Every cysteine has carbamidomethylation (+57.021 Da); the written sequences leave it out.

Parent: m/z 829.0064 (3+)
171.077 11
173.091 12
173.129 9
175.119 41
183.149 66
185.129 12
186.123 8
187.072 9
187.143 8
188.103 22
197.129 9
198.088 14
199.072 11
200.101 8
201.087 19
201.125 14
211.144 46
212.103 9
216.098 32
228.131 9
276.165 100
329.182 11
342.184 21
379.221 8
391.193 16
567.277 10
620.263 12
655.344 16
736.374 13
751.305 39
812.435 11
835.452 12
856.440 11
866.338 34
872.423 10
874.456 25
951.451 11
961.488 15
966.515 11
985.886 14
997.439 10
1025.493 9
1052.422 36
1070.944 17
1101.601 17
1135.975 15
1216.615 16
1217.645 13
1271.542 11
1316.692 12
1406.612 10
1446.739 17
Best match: NTEGLLMTDSWYWDMNDDTR and a sodium ion in place of a proton (+21.982 Da), position not fixed by the fragments - 0.90
Protein: ABC-type transporter, periplasmic component (Rmet_3518, Q1LHI6)
Organism: Cupriavidus metallidurans
Measured neutral mass: 2483.997 Da
Interpreted peaks: {"175.12": "y1", "276.17": "y2", "391.19": "y3", "620.26": "y5", "751.31": "y6", "866.34": "y7", "1052.42": "y8", "985.89": "y15++", "1070.94": "y17++", "216.10": "b2", "997.44": "b9", "198.09": "b2-H2O", "199.07": "b2-NH3", "188.10": "a2", "187.07": "internal EG"}

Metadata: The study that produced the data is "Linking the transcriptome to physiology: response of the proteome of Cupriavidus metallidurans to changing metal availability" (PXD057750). The analysed material came from Cupriavidus metallidurans CH34. Conditions of this sample: medium: Tris-buffered mineral salt medium with sodium gluconate. The proteins were cleaved with trypsin. Acquisition: HCD on Orbitrap Exploris 480.